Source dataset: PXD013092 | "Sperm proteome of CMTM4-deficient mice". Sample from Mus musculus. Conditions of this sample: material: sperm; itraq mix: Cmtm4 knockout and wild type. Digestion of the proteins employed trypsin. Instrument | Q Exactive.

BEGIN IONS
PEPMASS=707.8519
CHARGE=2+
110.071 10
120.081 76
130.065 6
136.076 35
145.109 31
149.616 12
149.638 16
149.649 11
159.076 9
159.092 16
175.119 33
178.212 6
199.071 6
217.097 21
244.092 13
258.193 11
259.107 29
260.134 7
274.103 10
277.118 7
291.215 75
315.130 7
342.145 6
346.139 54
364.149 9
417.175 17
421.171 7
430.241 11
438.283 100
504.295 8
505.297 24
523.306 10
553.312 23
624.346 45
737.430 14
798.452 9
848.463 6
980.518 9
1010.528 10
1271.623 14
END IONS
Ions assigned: {"immonium F": 120.081, "tag ion": 145.109, "int. SA": 159.076, "int. DQ": 244.092, "b2-H2O": 259.107, "int. SAD": 274.103, "b2": 277.118, "y1": 291.215, "int. ADQ": 315.130, "b3-H2O": 346.139, "b3": 364.149, "b4-H2O": 417.175, "int. FSAD": 421.171, "y2": 438.283, "y3": 553.312, "y4": 624.346, "y5": 737.430, "y6-NH3": 848.463, "y7": 980.518}
ID: (+42.01)-SFSADQIADFK(+144.10)
Certainty: secure
PTMs: acetylation on the N-terminus and an iTRAQ 4-plex tag on K11
Chemical formula: C61[13C]3H95N14[15N]O21
Intensity explained: 66%
Cleavages seen: 8 of 10
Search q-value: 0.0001
Measured neutral mass: 1413.689 Da
Residues whose order the peaks leave open: S1-F2, D5-Q6